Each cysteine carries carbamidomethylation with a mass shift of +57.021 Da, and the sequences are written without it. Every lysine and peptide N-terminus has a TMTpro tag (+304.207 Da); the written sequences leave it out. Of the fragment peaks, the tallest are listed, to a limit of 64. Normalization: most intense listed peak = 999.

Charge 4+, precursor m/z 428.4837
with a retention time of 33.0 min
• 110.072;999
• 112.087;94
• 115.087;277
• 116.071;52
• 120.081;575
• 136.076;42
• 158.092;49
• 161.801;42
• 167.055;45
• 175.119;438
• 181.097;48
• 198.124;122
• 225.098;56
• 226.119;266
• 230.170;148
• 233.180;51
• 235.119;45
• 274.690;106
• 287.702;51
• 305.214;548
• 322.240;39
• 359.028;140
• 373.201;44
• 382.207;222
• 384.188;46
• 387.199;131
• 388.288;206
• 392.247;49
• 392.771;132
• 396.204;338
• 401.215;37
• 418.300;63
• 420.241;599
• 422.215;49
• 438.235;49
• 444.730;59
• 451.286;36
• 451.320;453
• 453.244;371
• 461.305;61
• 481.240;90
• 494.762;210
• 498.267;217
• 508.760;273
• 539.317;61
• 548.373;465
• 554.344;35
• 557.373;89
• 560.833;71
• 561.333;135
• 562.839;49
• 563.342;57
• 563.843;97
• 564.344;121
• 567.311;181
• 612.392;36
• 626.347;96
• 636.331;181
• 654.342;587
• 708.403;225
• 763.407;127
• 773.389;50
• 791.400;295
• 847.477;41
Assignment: DFSHPQM(+15.99)PK
Reliability: 99%
PTMs: oxidation on M7
Molecular formula: C64[13C]14H121N15[15N]4O21S
Precursor mass error: +0.0 ppm
Matched intensity: 63%
Bonds covered: 8 of 8
Protein: T-complex protein 1 subunit epsilon (CCT5, P48643)
Protein's organism: Homo sapiens
Precursor neutral mass: 1709.906 Da
Residues the ladder does not order: none
Assignments: imm(H) at 110.072, imm(F) at 120.081, PQ-CO internal at 198.124, SH internal at 225.098, PQ internal at 226.119, HP internal at 235.119, y2 2+ at 274.690, tag ion at 305.214, y7 3+ at 382.207, b4-H2O 2+ at 387.199, a1 at 392.247, b4 2+ at 396.204, b1 at 420.241, b5 2+ at 444.730, y1 at 451.320, b6 2+ at 508.760, a2 at 539.317, y2 at 548.373, b2 at 567.311, a3 at 626.347, b3-H2O at 636.331, b3 at 654.342, a4 at 763.407, b4-H2O at 773.389, b4 at 791.400

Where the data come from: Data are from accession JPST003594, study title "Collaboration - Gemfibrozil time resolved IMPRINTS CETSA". The sample material stems from Homo sapiens. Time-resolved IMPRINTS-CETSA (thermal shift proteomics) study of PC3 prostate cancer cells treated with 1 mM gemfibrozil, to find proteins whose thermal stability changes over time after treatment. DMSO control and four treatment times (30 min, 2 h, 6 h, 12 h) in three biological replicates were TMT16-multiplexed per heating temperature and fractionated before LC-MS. Recorded for this sample: strain: PC3; fraction: 12. Enzyme used for proteolysis: trypsin. Instrument: Q Exactive, HCD.